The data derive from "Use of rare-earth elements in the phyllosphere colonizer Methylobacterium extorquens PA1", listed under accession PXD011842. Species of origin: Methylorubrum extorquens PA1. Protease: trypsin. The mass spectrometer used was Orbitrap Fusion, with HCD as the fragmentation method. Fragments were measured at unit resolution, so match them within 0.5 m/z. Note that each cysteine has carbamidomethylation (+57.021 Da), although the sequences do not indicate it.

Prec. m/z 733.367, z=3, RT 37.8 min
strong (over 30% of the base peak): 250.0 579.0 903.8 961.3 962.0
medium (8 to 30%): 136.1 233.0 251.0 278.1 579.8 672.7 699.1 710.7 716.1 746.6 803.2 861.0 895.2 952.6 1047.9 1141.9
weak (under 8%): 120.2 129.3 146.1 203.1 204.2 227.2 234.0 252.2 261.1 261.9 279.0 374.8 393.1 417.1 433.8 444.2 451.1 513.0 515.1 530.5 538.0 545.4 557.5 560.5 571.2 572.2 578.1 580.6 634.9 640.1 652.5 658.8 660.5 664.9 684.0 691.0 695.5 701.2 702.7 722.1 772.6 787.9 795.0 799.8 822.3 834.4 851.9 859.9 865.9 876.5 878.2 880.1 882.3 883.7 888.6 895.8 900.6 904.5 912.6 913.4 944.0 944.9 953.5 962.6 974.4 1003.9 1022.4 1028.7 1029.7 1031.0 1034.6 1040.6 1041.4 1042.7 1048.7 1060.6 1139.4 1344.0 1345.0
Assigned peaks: y4 (417.1) | y5 (545.4) | y7 (772.6) | y8 (900.6) | y9 (1028.7) | y10 (1141.9) | y12^2 (672.7) | y14^2 (803.2) | y15^2 (859.9) | y16^2 (903.8) | y17^2 (961.3) | y18^2 (1042.7) | b2 (278.1) | b3 (393.1) | a2 (250.0) | immonium F (120.2) | immonium Y (136.1) | y9 isotope (1029.7)
Best match: NYDSNNFSDLKQINKGNVK
Confidence: high, 99%
Not ruled out: none found
Modifications: none
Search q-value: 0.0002
Precursor neutral mass: 2197.079 Da